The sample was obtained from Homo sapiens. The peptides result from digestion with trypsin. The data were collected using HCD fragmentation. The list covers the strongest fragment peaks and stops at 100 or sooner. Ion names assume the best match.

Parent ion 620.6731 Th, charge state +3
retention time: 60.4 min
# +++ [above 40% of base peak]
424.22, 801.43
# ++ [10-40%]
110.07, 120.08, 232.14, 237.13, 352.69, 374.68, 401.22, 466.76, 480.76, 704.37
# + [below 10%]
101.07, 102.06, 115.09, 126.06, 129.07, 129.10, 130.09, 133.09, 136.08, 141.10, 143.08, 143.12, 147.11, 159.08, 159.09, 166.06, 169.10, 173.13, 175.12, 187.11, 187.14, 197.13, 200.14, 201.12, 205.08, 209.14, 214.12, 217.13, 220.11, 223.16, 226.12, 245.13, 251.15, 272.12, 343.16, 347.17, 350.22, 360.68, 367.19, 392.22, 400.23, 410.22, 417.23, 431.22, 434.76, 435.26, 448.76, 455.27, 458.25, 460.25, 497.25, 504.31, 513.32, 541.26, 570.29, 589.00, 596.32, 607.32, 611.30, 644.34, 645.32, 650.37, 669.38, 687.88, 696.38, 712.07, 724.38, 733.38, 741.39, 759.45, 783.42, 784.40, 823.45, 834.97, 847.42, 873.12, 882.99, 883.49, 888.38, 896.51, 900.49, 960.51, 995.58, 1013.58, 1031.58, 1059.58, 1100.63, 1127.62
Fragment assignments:
y1+ +R 175.12
y2+ +G 232.14
y3+ +D 347.17
y4+ +L 460.25
y5+ +F 607.32
y6+ +P 704.37
y6++ 352.69
y7+ +P 801.43
y7++ 401.22
y8+ +V 900.49
y9+ +L 1013.58
y10+ +N 1127.62
b2+ +VH 237.13
b3+ +L 350.22
b4+ +M[+15.9949] 497.25
b5+ +V 596.32
b6+ +H 733.38
b6++ 367.19
b7+ +N 847.42
b7++ 424.22
b8+ +L 960.51
b8++ 480.76
b9+ +V 1059.58
y7-H2O+ 783.42
y7-NH3+ 784.40
b6-CH4SO+ 669.38
b8-CH4SO+ 896.51
b9-CH4SO+ 995.58
a2+ 209.14
a9+ 1031.58
internal VP 197.13
internal PF-CO 217.13
internal HL-CO 223.16
internal PF 245.13
internal HL 251.15
internal PPFL 455.27
internal PPFLD 570.29
imm(H) 110.07
imm(F) 120.08
What it could be:
* VHLM[+15.9949]VHNLVPPFLDGR (99%)
Mods: oxidation on M4
Chemical formula: C85H134N24O21S
Precursor mass error: +5.3 ppm
Share of listed intensity explained: 67%
Bonds covered: 14 of 15
Source protein: Pre-mRNA-splicing factor ATP-dependent RNA helicase PRP16 (DHX38, Q92620)
Residues: 405-420